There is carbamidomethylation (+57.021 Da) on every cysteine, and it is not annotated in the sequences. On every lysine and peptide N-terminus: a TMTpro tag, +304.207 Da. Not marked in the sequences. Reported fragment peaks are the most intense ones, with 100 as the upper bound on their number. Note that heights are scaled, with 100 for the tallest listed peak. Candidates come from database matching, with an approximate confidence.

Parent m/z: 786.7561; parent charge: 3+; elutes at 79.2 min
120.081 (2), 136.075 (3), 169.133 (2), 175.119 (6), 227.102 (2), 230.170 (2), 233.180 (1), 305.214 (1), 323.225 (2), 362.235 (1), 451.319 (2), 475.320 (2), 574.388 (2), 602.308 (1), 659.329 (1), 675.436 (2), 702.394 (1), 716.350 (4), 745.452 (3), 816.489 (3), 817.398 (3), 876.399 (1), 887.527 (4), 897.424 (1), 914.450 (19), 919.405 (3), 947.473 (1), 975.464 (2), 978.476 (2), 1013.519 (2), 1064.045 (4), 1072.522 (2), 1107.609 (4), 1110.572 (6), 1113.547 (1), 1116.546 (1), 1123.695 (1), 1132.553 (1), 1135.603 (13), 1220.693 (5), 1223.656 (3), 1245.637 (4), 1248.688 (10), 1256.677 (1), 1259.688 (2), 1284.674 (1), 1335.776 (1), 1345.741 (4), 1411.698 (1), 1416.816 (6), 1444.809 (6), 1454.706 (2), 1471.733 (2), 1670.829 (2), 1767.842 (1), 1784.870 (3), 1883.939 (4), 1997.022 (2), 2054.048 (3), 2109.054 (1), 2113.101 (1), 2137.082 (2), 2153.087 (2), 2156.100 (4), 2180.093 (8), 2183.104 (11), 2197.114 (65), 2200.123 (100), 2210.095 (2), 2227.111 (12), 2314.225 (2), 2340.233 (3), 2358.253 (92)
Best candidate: GIVNGAAPELPVPTGGPMAGAR and a sodium ion in place of a proton (+21.982 Da), position not fixed by the fragments (0.90)
Source protein: V-type proton ATPase subunit B, brain isoform (Atp6v1b2, P62815) | Location: 8-29 | Observed mass: 2357.246 Da
Explained peaks: y1+ 175.12; intact tag 305.21; b1+ 362.24; b2+ 475.32; b3+ 574.39; y6+ 602.31; y7+ 659.33; y8+ 716.35; b5+ 745.45; b6+ 816.49; y9+ 817.40; b7+ 887.53; y10-NH3+ 897.42; y10+ 914.45; y11+ 1013.52; a9+ 1107.61; y12+ 1110.57; b9+ 1135.60; a10+ 1220.69; y13+ 1223.66; b10+ 1248.69; b11+ 1345.74; a12+ 1416.82; b12+ 1444.81; y15-NH3+ 1454.71; y15+ 1471.73; y18+ 1670.83; y19-NH3+ 1767.84; y19+ 1784.87; y20+ 1883.94; y21+ 1997.02; b20+ 2113.10; precursor+ 2358.25

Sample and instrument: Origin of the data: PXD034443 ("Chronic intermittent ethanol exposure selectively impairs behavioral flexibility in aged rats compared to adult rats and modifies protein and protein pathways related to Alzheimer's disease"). This one is from Rattus norvegicus. The sample: material: hippocampus; time: aged (70 weeks old at start); tmt mix: ethanol gavage and water gavage rats; fraction: 17. Proteins were cut into peptides with trypsin. Measured on Q Exactive HF.